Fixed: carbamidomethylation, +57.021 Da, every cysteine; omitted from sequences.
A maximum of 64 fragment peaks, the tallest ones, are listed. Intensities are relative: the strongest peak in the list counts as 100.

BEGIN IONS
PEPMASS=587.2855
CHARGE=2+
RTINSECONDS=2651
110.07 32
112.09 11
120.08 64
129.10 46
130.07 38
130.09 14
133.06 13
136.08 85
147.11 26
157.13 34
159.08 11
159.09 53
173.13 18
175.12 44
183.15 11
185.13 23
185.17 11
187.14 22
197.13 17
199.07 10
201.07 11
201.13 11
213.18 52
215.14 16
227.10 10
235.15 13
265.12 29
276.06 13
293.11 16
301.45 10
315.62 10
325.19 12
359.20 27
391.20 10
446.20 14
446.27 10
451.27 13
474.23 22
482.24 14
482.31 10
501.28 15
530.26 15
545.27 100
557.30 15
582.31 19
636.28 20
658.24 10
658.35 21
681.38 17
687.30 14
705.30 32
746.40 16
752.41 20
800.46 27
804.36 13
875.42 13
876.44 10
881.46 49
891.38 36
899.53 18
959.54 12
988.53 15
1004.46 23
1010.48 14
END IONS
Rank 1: YEEAVMYIR (99%)
Modified residues: none
Formula: C53H80N12O16S
Mass error: +2.4 ppm
Share of listed intensity explained: 24%
Backbone bonds with an ion: 7 of 8
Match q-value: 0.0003
Order taken from the database: Y7-I8
Peak assignments:
mz,ion
175.12,y1
451.27,y3
582.31,y4
681.38,y5
752.41,y6
881.46,y7
1010.48,y8
293.11,b2
705.30,b6-H2O
265.12,a2
112.09,immonium R-NH3
136.08,immonium Y

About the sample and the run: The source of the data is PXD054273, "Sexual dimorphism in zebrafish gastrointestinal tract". Derived from Danio rerio. Recorded for this sample: material: gastrointestinal tract. Protein digestion was performed with trypsin. Mass spectrometer: Q Exactive HF. Fragmentation method: HCD.